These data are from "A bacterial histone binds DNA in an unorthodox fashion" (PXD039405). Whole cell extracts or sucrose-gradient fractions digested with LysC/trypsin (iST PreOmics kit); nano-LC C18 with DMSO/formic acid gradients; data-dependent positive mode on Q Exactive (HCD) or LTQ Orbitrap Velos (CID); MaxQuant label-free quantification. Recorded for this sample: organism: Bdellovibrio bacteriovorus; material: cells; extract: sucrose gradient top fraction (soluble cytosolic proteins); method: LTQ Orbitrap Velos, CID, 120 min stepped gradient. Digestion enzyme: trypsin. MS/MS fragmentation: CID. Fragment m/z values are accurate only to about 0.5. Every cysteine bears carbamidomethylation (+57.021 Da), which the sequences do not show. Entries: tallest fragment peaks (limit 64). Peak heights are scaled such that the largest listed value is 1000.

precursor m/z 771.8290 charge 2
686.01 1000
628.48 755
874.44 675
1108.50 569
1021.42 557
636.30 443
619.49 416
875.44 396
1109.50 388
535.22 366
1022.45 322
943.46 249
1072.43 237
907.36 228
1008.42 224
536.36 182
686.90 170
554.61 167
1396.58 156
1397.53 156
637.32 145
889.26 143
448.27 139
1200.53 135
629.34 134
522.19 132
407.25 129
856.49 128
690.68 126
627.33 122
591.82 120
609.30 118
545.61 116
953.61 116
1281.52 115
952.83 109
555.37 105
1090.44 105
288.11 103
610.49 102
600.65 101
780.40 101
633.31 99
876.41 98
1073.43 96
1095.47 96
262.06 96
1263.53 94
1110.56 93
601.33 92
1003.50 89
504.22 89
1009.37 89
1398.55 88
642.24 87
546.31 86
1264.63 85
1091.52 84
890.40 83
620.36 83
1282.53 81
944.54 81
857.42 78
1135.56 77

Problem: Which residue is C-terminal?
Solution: The residue is lysine (K).

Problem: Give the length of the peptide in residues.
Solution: Residues: 13.

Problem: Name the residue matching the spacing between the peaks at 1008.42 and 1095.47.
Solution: Here the gap is 87.05, a match for serine (S) with its residue mass of 87.03.

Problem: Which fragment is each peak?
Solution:
- y2+, 262.06
- y3+, 448.27
- y4+, 535.22
- y5+, 636.30
- y7+, 874.44
- y8+, 1021.42
- y9+, 1108.50
- y10++, 628.48
- y11++, 686.01
- b3+, 288.11
- b5+, 522.19
- b8+, 907.36
- b9+, 1008.42
- b10+, 1095.47
- b11+, 1281.52
- b12+, 1396.58
- y8-H2O+, 1003.50
- y10-H2O++, 619.49
- b5-H2O+, 504.22
- b8-H2O+, 889.26
- b11-H2O+, 1263.53
- a4+, 407.25
- y5+ 13C, 637.32
- y7+ 13C, 875.44
- b8-H2O+ 13C, 890.40
- b9+ 13C, 1009.37
- y8+ 13C, 1022.45
- y9+ 13C, 1109.50
- b11-H2O+ 13C, 1264.63
- b11+ 13C, 1282.53
- b12+ 13C, 1397.53

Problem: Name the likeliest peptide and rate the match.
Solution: GDDFSFTHTSWDK
Chance of being right: 99%

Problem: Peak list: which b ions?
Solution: b3, b5, b8, b9, b10, b11 and b12.

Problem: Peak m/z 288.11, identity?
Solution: The m/z 288.11 peak is b3+, meaning the first 3 residues (GDD), charge 1+.

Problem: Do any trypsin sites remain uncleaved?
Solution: No missed sites.

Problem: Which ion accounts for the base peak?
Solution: The peak at m/z 686.01 is y11++: the last 11 residues (DFSFTHTSWDK), charge 2+.